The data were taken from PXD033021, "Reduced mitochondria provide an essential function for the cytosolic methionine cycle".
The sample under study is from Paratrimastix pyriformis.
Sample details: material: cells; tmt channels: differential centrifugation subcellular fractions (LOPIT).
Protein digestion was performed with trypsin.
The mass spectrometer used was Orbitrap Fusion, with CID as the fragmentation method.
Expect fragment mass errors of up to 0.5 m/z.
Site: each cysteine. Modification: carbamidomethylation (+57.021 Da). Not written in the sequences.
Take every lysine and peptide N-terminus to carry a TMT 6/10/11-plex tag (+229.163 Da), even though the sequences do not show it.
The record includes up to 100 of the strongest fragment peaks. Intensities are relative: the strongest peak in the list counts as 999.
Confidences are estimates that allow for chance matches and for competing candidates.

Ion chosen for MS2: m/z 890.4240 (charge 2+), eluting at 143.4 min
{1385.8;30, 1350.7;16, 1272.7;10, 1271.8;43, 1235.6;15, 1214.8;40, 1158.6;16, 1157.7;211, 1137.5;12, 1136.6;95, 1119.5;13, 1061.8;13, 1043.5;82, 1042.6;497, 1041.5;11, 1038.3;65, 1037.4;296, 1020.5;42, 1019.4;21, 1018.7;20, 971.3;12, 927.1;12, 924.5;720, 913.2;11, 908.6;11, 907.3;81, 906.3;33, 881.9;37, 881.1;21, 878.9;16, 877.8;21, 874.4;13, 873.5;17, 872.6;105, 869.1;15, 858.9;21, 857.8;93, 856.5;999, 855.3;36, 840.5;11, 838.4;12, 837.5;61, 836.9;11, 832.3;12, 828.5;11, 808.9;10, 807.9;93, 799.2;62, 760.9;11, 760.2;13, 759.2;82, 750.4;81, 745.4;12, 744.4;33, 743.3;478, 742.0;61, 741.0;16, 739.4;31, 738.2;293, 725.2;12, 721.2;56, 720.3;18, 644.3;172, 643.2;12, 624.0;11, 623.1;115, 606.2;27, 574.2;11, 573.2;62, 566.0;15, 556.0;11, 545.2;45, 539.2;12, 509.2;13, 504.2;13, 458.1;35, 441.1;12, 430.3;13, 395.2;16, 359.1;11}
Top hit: EADVVIWDGGNNDF (prob. 0.99)
Monoisotopic mass: 1778.8314 Da; Explained intensity: 77%; Cleavages seen: 9 of 13; Order taken from the database: E1-D3, N12-F14
Identified fragments:
| m/z | ion |
|---|---|
| 545.2 | b3 |
| 606.2 | y6-NH3 |
| 623.1 | y6 |
| 624.0 | y6 13C |
| 644.3 | b4 |
| 721.2 | y7-NH3 |
| 738.2 | y7 |
| 743.3 | b5 |
| 744.4 | b5 13C |
| 856.5 | b6 |
| 906.3 | y8-H2O |
| 907.3 | y8-NH3 |
| 924.5 | y8 |
| 1019.4 | y9-H2O |
| 1020.5 | y9-NH3 |
| 1037.4 | y9 |
| 1038.3 | y9 13C |
| 1042.6 | b7 |
| 1043.5 | b7 13C |
| 1136.6 | y10 |
| 1137.5 | y10 13C |
| 1157.7 | b8 |
| 1158.6 | b8 13C |
| 1214.8 | b9 |
| 1271.8 | b10 |
| 1272.7 | b10 13C |
| 1385.8 | b11 |